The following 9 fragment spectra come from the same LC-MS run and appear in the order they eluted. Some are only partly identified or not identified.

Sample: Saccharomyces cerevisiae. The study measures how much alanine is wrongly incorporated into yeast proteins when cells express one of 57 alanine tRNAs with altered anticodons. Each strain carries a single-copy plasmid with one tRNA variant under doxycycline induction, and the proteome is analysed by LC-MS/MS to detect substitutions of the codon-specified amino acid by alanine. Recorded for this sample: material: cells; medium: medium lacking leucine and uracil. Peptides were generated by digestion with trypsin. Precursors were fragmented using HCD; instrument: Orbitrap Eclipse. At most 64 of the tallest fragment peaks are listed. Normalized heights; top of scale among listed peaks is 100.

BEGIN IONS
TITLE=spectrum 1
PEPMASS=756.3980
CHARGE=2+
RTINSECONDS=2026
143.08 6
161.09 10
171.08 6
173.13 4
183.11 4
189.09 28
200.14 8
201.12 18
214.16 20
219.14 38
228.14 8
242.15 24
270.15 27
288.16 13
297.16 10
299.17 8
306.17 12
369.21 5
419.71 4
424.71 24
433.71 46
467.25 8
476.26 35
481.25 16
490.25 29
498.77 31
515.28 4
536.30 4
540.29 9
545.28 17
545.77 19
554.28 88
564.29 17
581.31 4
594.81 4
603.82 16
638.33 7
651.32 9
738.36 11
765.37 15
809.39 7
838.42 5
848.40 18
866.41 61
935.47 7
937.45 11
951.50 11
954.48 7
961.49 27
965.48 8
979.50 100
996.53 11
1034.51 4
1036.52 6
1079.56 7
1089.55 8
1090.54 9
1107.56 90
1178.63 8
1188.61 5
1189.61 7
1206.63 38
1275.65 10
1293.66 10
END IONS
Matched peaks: 979.50 b10, 1107.56 b11, 554.28 b11^2, 866.41 b9, 433.71 b9^2, 1206.63 b12, 219.14 y2, 490.25 b10^2, 189.09 internal-ST, 961.49 b10-H2O, 242.15 b2, 424.71 b9-H2O^2, 214.16 a2, 545.77 b11-NH3^2, 848.40 b9-H2O, 201.12 y2-H2O, 545.28 b11-H2O^2, 564.29 b6, 481.25 b10-H2O^2, 603.82 b12^2, 765.37 b8, 288.16 y3-H2O, 306.17 y3, 951.50 a10, 161.09 internal-ST-CO, 1275.65 b13-H2O, 1293.66 b13, 1090.54 b11-NH3, 651.32 b7, 200.14 internal-QV-CO, 299.17 b3, 1089.55 b11-H2O, 228.14 internal-QV, 1178.63 a12, 1189.61 b12-NH3, 638.33 b13-H2O^2, 1079.56 a11, 171.08 internal-ST-H2O, 838.42 a9, 1188.61 b12-H2O, 594.81 b12-H2O^2, 515.28 y5-H2O, 536.30 a6
Sequences that fit:
#1 K[Acetyl]AGAGHSNTLQVSTV [confident, 99%]
Modifications: acetylation on K1; Molecular formula: C63H106N20O23; Calculated mass: 1510.7740 Da; Bonds covered: 10 of 14; Specificity: one end was not made by the enzyme

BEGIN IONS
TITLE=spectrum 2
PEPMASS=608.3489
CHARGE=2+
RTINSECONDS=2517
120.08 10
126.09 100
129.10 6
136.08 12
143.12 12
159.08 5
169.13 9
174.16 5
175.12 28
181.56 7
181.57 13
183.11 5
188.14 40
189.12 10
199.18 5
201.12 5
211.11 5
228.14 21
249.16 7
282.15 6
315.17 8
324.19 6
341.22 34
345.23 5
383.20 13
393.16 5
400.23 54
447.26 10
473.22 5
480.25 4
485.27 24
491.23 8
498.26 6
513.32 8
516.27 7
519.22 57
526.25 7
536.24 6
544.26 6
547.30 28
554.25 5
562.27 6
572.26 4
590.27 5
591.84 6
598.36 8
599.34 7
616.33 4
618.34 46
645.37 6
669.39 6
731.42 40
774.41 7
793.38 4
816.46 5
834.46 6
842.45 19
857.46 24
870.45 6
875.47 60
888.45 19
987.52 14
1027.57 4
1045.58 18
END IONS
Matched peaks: 400.23 y3, 618.34 y5, 731.42 y6, 175.12 y1, 547.30 y4, 485.27 b3, 842.45 y7-NH3, 383.20 y3-NH3, 120.08 immonium F, 598.36 b4, 599.34 precursor-H2O^2, 669.39 b5, 816.46 b6
Sequences that fit:
#1 KK[Succinyl]QIAFPQR [likely, 70%]
#2 K[Succinyl]KQIAFPQR [unlikely, 20%]

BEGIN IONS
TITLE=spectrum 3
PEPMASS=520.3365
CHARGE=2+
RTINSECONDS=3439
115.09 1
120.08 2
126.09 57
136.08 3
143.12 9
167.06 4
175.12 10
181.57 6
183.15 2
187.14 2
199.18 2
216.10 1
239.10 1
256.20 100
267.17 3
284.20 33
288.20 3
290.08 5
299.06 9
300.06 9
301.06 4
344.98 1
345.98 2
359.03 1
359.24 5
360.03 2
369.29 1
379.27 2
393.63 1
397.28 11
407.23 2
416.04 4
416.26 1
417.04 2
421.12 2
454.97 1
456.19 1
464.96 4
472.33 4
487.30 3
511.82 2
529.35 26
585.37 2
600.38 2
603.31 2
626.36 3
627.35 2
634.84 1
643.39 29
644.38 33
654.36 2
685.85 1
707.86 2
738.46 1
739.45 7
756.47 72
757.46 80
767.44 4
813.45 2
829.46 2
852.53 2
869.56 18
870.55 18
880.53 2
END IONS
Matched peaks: 256.20 a2, 756.47 y7, 126.09 immonium K(ac)-NH3, 284.20 b2, 643.39 y6, 529.35 y5, 869.56 y8, 397.28 b3, 175.12 y1, 143.12 a1, 739.45 y7-NH3, 359.24 y3, 472.33 y4, 626.36 y6-NH3, 267.17 b2-NH3, 288.20 y2, 511.82 precursor-NH3^2, 852.53 y8-NH3, 379.27 b3-H2O, 369.29 a3
Sequences that fit:
#1 K[Acetyl]LLNGLAIR [confident, 99%]
Modifications: acetylation on K1; Molecular formula: C47H86N14O12; Calculated mass: 1038.6550 Da; Bonds covered: 8 of 8; Specificity: one end was not made by the enzyme

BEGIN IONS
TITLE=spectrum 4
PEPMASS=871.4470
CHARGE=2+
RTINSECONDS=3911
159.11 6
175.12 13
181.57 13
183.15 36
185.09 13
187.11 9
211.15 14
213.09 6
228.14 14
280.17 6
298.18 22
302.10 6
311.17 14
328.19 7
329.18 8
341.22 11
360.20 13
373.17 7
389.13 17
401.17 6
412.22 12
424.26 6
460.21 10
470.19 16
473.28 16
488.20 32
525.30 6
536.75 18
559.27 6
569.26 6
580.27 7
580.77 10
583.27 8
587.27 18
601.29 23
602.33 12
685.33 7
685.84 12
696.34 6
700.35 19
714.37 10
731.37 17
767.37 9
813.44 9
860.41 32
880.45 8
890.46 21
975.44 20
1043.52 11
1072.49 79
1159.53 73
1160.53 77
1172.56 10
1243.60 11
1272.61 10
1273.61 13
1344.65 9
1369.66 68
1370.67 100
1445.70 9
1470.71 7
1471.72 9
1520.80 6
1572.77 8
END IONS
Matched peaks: 1370.67 y12+i, 1072.49 y9, 1160.53 y10+i, 1159.53 y10, 1369.66 y12, 860.41 y7, 298.18 internal-PIS, 975.44 y8, 536.75 y9^2, 731.37 y6, 473.28 y4, 360.20 y3, 1273.61 y11+i, 175.12 y1, 602.33 y5, 1272.61 y11, 580.77 y10^2+i, 1471.72 y13+i, 580.27 y10^2, 685.33 y12^2, 1470.71 y13, 280.17 internal-PIS-H2O
Sequences that fit:
#1 K[Acetyl]TTPISPDEEELGQR [probable, 90%]
Modifications: acetylation on K1; Molecular formula: C73H120N20O29; Calculated mass: 1740.8530 Da; Bonds covered: 12 of 14; Specificity: one end was not made by the enzyme

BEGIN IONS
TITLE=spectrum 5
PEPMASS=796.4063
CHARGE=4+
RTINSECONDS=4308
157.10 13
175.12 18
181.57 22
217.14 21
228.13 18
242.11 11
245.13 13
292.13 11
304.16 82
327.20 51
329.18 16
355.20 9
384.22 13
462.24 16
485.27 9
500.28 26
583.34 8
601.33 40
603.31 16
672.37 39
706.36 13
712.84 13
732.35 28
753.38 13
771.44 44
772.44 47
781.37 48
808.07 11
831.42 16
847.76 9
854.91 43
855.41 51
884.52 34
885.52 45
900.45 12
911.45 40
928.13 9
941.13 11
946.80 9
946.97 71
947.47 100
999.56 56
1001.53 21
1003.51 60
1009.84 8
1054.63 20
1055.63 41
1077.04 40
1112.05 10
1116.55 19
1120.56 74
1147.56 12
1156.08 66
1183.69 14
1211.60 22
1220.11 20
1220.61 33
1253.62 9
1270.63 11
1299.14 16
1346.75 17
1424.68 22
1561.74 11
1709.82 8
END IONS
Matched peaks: 947.47 y16^2+i, 304.16 y2, 1120.56 y19^2, 946.97 y16^2, 1156.08 y20^2, 1003.51 y17^2, 855.41 y14^2+i, 327.20 b3, 781.37 y13^2, 854.91 y14^2, 1077.04 y18^2, 911.45 y15^2, 1220.61 y21^2+i, 732.35 y6, 1211.60 y21-NH3^2, 1424.68 y12, 1001.53 y8, 1220.11 y21^2, 1116.55 y9, 175.12 y1, 228.13 internal-K[Acetyl]G, 831.42 y7, 1299.14 y23^2, 329.18 internal-K[Acetyl]GT, 603.31 y5, 712.84 y12^2, 157.10 b2, 384.22 b4, 1147.56 y20-NH3^2, 1561.74 y13, 1270.63 y22^2, 1112.05 y19-NH3^2, 1253.62 y10, 485.27 b5
Sequences that fit:
#1 GVK[Acetyl]GTTGTQASFLALFHGNHDK[Acetyl]VEALDER [probable, 90%]
Modifications: acetylation on K3 and acetylation on K22; Molecular formula: C139H216N40O46; Calculated mass: 3181.5792 Da; Bonds covered: 24 of 28

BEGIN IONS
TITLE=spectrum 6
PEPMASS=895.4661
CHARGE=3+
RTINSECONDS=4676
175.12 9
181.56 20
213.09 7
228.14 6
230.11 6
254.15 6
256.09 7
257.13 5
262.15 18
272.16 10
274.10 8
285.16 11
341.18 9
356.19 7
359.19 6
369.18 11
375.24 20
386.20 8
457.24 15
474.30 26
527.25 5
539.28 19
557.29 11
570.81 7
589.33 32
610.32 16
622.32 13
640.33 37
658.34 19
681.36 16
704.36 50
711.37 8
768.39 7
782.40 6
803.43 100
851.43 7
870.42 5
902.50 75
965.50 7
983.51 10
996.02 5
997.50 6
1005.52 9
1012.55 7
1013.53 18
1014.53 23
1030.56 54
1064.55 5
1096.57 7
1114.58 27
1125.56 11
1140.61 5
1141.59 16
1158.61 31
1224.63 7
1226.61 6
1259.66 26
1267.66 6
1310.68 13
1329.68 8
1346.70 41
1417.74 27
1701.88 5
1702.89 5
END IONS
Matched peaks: 803.43 y7, 902.50 y8, 1030.56 y9, 704.36 y6, 1346.70 y12, 640.33 b6-H2O, 589.33 y5, 1158.61 y10, 1417.74 y13, 1259.66 y11, 474.30 y4, 1014.53 y9-NH3+i, 375.24 y3, 658.34 b6, 539.28 b5-H2O, 1013.53 y9-NH3, 262.15 y2, 1141.59 y10-NH3, 610.32 internal-PDLGGK[Acetyl], 457.24 internal-TQQV, 557.29 b5, 285.16 internal-GGK[Acetyl], 369.18 b4-H2O, 983.51 b9, 272.16 internal-K[Acetyl]T, 1005.52 y19-NH3^2, 175.12 y1, 386.20 internal-GK[Acetyl]AS, 274.10 b3, 1329.68 y12-NH3, 570.81 y10-H2O^2, 1012.55 y9-H2O, 256.09 b3-H2O, 356.19 internal-QQV, 965.50 y18^2, 213.09 internal-PD, 1267.66 b12, 230.11 internal-TQ, 228.14 internal-GK[Acetyl], 254.15 internal-K[Acetyl]T-H2O, 1702.89 y16+i, 870.42 b8, 257.13 internal-QQ, 1140.61 y10-H2O, 1064.55 y20^2, 1701.88 y16
Sequences that fit:
#1 EGSIK[Acetyl]TPDLGGK[Acetyl]ASTQQVVDDVLSR [probable, 90%]
Modifications: acetylation on K5 and acetylation on K12; Molecular formula: C113H190N32O43; Calculated mass: 2683.3665 Da; Bonds covered: 19 of 24

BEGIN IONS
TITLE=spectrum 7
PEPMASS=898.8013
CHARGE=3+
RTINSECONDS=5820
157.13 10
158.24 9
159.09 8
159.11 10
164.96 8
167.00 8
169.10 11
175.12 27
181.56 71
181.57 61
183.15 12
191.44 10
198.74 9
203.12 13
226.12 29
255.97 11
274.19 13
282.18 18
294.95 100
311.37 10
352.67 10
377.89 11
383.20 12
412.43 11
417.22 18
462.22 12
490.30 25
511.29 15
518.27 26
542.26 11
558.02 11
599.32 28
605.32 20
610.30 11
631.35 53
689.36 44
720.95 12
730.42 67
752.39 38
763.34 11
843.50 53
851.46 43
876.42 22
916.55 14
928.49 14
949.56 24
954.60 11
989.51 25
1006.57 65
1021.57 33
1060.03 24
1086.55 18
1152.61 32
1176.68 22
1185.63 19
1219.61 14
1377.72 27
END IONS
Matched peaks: 689.36 y11^2, 851.46 y7, 752.39 y6, 1021.57 y8, 1152.61 y9, 599.32 internal-PLAM[Oxidation]GI, 175.12 y1, 1377.72 y11, 490.30 y4, 989.51 y17^2, 605.32 y5, 282.18 internal-PLA, 511.29 y8^2, 928.49 b9, 203.12 a2
Sequences that fit:
#1 MVPLAM[Oxidation]GIVSVSDPQMK[Acetyl]VFDTLTR at M+1 [likely, 75%]
#2 M[Oxidation]VPLAMGIVSVSDPQMK[Acetyl]VFDTLTR at M+1 [unlikely, 15%]

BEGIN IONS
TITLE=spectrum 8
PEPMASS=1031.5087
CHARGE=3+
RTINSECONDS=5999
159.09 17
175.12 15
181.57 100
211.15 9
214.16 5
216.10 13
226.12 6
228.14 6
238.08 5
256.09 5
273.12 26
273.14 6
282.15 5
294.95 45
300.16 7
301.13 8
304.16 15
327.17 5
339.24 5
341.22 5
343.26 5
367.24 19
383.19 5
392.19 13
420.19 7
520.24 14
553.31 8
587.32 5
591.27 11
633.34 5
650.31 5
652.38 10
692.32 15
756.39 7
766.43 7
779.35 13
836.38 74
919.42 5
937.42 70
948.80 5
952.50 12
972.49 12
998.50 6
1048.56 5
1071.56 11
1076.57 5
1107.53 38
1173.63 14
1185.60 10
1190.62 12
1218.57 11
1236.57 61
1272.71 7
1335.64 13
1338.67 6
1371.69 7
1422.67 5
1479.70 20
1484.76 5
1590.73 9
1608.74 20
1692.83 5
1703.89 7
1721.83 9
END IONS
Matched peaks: 836.38 y8, 937.42 y9, 1236.57 y11, 1107.53 y10, 273.12 b3, 1608.74 y15, 1479.70 y14, 367.24 internal-PVK[Acetyl], 159.09 immonium W, 692.32 y6, 175.12 y1, 304.16 y2, 520.24 y4, 392.19 a4, 216.10 b2, 779.35 y7, 1335.64 y12, 972.49 b8, 591.27 y5, 1071.56 b9, 1218.57 y11-H2O, 652.38 internal-PVK[Acetyl]WV, 1185.60 b10, 1590.73 y15-H2O, 1721.83 y16, 301.13 internal-NW, 553.31 internal-PVK[Acetyl]W, 300.16 internal-EK[Acetyl], 1371.69 b11, 766.43 internal-PVK[Acetyl]WVN, 420.19 b4, 273.14 internal-NW-CO, 1422.67 y13, 282.15 internal-EK[Acetyl]-H2O, 1484.76 b12, 256.09 b3-NH3
Sequences that fit:
#1 SQGFPVK[Acetyl]WVNWLEGSVEK[Acetyl]TGSTASEER [probable, 90%]
Modifications: acetylation on K7 and acetylation on K18; Molecular formula: C137H206N36O46; Calculated mass: 3091.4887 Da; Bonds covered: 21 of 26

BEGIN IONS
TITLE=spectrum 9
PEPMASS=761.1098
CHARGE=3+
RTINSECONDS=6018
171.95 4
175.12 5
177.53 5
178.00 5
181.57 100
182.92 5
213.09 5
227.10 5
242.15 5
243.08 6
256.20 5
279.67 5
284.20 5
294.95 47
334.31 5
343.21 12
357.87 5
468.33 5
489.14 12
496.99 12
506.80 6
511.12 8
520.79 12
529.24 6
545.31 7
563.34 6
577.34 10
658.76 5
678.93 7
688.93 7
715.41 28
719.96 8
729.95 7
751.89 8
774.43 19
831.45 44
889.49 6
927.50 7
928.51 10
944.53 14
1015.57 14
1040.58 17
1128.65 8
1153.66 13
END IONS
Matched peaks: 831.45 y9, 715.41 b5, 774.43 y8, 1040.58 b8, 1015.57 y11, 944.53 y10, 1153.66 b9, 520.79 b8^2, 343.21 y3, 577.34 b9^2, 1128.65 y12, 545.31 b4, 927.50 b7, 213.09 internal-PD, 175.12 y1, 284.20 b2, 242.15 internal-AIG, 256.20 a2
Sequences that fit:
#1 IK[Acetyl]NFK[Acetyl]PDLIIAIGGGGFIPAR [possible, 45%]
#2 [Acetyl]-IKNFK[Acetyl]PDLIIAIGGGGFIPAR [unlikely, 5%]
#3 anything else [possible, 50%]